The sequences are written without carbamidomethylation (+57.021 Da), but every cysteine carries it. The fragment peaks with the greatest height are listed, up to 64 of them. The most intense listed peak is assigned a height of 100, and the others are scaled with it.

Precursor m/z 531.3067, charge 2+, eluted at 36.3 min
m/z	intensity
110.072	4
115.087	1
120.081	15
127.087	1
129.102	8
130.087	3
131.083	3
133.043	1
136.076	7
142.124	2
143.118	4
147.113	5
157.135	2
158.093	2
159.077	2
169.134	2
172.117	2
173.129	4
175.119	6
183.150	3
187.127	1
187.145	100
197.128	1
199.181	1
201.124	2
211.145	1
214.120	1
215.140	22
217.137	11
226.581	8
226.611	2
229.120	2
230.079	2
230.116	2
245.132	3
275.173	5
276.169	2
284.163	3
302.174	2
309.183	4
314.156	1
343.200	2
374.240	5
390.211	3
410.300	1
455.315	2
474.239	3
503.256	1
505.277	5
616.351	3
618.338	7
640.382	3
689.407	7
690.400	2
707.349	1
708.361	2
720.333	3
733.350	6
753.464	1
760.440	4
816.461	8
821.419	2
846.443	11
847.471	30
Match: TLSAALMVGAK
P(correct): 99%
Chemical formula: C46H84N12O14S | Calculated monoisotopic mass: 1060.5951 Da | Mass error: +3.6 ppm | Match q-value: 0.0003 | Stretches of unproven order: T1-L2, A5-L6, G9-A10
Annotation: y1-H2O (129.102) | y1-NH3 (130.087) | internal-SA-CO (131.083) | y1 (147.113) | internal-SA (159.077) | a2 (187.145) | b2-H2O (197.128) | y2-NH3 (201.124) | b2 (215.140) | internal-LM-CO (217.137) | internal-SAA (230.116) | internal-LM (245.132) | y3 (275.173) | b3-H2O (284.163) | b3 (302.174) | internal-LSAA (343.200) | y4 (374.240) | y5 (505.277) | y7 (689.407) | y8 (760.440) | y9 (847.471)

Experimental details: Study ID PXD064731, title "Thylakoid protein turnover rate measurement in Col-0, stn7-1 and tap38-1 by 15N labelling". The origin of the sample is Arabidopsis thaliana. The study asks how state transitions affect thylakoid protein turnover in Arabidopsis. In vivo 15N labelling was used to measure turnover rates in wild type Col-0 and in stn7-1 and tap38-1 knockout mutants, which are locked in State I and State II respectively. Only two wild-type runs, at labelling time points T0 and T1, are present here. The sample: strain: Col-0; genotype: wild type; treatment: 15N metabolic labelling. Proteins were subjected to digestion with trypsin. Which instrument and fragmentation? Orbitrap Exploris 240 and HCD.